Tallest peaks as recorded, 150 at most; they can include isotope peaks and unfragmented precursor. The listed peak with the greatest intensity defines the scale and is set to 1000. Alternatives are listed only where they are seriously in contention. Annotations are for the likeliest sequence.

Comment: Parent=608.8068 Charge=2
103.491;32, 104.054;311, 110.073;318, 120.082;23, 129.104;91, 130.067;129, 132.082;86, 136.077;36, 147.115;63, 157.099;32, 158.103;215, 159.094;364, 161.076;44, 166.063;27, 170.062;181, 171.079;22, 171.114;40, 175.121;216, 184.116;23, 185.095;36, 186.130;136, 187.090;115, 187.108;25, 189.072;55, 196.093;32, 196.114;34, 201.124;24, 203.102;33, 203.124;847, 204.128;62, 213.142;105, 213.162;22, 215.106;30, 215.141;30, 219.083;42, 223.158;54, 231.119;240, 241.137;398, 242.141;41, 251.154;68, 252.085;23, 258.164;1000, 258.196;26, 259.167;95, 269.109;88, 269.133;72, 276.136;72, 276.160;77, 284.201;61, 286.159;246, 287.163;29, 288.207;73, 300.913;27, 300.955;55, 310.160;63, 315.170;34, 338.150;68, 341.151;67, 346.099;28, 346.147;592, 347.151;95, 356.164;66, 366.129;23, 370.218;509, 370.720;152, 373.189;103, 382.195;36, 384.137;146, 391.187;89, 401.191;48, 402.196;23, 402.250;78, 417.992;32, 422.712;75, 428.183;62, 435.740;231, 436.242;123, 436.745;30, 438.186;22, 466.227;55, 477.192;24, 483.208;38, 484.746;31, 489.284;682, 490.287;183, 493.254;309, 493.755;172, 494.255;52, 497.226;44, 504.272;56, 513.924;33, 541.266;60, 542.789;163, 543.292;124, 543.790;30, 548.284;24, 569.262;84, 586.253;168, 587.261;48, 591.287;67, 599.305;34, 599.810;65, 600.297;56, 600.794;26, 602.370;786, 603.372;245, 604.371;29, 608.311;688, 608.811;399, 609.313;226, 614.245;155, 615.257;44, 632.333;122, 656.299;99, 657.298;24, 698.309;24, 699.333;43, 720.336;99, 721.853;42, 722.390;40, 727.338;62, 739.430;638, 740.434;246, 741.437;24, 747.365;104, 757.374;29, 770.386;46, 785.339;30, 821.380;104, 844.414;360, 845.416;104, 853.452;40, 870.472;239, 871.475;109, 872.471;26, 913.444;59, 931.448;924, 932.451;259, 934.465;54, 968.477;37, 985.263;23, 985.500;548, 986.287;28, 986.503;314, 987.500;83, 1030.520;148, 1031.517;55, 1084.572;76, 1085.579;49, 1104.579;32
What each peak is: 147.115 [y1], 276.160 [y2], 391.187 [y3], 504.272 [y4], 632.333 [y5], 747.365 [y6], 844.414 [y7], 422.712 [y7++], 931.448 [y8], 466.227 [y8++], 1030.520 [y9], 286.159 [b2], 373.189 [b3], 129.104 [y1-H2O], 913.444 [y8-H2O], 258.164 [a2], 341.151 [internal PDQ], 428.183 [internal SPDQ], 569.262 [internal PDQLD], 698.309 [internal PDQLDE], 159.094 [imm W], 259.167 [a2 iso1], 287.163 [b2 iso1], 845.416 [y7 iso1], 932.451 [y8 iso1], 1031.517 [y9 iso1]
Top hit: WVSPDQLDEK (near certain, 99%)
PTMs: none | Calculated mass: 1215.5772 Da | Precursor error: +18.0 ppm | Matched intensity: 24% | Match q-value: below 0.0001 | Organism: Leuconostoc gasicomitatum | Neutral mass: 1215.599 Da
Further peaks fit a co-eluting peptide: MVDMHISNLR/2 at m/z 608.31, with 175.121 [y1], 231.119 [b2], 288.207 [y2], 346.147 [b3], 402.250 [y3], 477.192 [b4], 489.284 [y4], 602.370 [y5], 727.338 [b6], 739.430 [y6], 870.472 [y7], 985.500 [y8], 1084.572 [y9]

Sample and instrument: Sample details: material: bacterial cells; medium: meat simulation medium; time: exponential growth phase. Proteolysis was carried out with trypsin. The peptide ions were fragmented by HCD; the mass spectrometer was Q Exactive HF-X.